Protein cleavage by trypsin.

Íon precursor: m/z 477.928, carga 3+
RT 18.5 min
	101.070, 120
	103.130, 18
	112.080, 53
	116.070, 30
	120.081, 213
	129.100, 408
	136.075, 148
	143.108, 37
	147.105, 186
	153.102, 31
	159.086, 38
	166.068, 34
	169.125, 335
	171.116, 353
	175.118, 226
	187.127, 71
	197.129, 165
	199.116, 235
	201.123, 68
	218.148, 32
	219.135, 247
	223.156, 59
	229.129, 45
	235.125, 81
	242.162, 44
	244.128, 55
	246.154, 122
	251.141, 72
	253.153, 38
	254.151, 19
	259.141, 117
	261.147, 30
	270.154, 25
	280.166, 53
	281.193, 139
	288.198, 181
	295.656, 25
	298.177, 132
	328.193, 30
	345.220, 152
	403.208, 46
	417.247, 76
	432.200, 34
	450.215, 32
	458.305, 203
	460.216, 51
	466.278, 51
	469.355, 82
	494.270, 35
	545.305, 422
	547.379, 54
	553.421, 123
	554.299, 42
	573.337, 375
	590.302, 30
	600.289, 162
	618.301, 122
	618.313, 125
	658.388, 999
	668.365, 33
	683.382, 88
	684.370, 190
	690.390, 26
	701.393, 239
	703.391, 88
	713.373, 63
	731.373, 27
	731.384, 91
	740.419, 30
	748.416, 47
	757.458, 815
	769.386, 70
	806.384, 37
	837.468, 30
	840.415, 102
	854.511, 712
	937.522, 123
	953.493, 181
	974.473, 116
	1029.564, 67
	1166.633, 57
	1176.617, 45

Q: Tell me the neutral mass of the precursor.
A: The value is 1430.762 Da, the product of (m/z − 1.00728) and 3.

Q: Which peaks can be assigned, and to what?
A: y5 = 573.34, y6 = 701.39, y1 = 175.12, y4 = 458.31, y6-NH3 = 684.37, b7-H2O = 600.29, y3 = 345.22, y2 = 246.15, b7 = 618.30, immonium Q = 101.07, b10 = 974.47, b8 = 731.38, y6-H2O = 683.38, a8 = 703.39, y10 = 1029.56, b8-H2O = 713.37, y11 = 1166.63, b4 = 403.21, y2-NH3 = 229.13, a7 = 590.30, y3-NH3 = 328.19

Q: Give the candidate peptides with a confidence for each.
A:
  PAPHGGTLQDLVAR	99%

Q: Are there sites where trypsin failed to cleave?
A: Zero.